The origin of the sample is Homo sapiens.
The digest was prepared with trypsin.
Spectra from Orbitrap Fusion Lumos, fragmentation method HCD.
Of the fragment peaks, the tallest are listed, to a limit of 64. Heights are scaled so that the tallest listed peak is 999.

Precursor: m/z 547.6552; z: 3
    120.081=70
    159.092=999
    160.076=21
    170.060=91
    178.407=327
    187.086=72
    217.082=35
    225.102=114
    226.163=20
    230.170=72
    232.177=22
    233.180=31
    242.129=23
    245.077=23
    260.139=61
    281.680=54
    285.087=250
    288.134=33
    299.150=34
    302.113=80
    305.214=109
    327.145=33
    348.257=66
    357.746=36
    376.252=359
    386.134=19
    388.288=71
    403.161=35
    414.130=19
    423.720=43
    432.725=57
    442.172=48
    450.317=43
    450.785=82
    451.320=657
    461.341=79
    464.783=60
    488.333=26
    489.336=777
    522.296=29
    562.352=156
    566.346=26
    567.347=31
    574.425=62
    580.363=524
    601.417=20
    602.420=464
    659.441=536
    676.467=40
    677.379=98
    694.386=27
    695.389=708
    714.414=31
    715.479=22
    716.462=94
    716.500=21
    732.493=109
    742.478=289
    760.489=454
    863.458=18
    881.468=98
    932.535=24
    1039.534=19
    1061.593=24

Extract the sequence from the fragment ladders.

Given a precursor m/z of 547.6552 and a charge of 3+, the neutral mass equals 1639.944 Da.

y-ion ladder, read starting at the C-terminus, from H2O plus a proton (19.018):
y1 451.320: +432.302 = K(+304.21)
y2 580.363: +129.043 = E
y3 695.389: +115.026 = D
y4 881.468: +186.079 = W
y6 1039.534: +158.066 = a mass that would fit A + S, or G + T
MH+ - last y ion: 601.42 = an unread stretch

Reading the b ions from the N-terminus, with a proton (1.007) as the start:
b1 376.252: +375.245 = A with the terminal +304.21
b2 489.336: +113.084 = L/I
b3 602.420: +113.084 = L/I
b4 659.441: +57.021 = G
b5 760.489: +101.048 = T
b7 1061.593: +301.104 = a mass that would fit D + W
Remaining mass between the last b ion and MH+ - H2O: 561.35 = a mass that would fit E + K(+304.21)

Answer: the peptide is [TMTpro]-ALLGTWDEK[TMTpro], with calculated mass 1639.943 Da. The steps do not tell L from I, so the letters chosen there are not shown by the ladders.

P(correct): 0.99
Marked peaks: {"159.09": "Imm-W", "217.08": "DE-CO internal", "226.16": "y1++", "245.08": "DE internal", "260.14": "TW-CO internal", "281.68": "y2-H2O++", "288.13": "TW internal", "302.11": "WD internal", "305.21": "cleaved tag", "348.26": "a1", "376.25": "b1", "403.16": "TWD internal", "432.73": "y4-NH3++", "451.32": "y1", "461.34": "a2", "489.34": "b2", "562.35": "y2-H2O", "574.43": "a3", "580.36": "y2", "602.42": "b3", "659.44": "b4", "677.38": "y3-H2O", "695.39": "y3", "732.49": "a5", "742.48": "b5-H2O", "760.49": "b5", "863.46": "y4-H2O", "881.47": "y4", "1039.53": "y6", "1061.59": "b7"}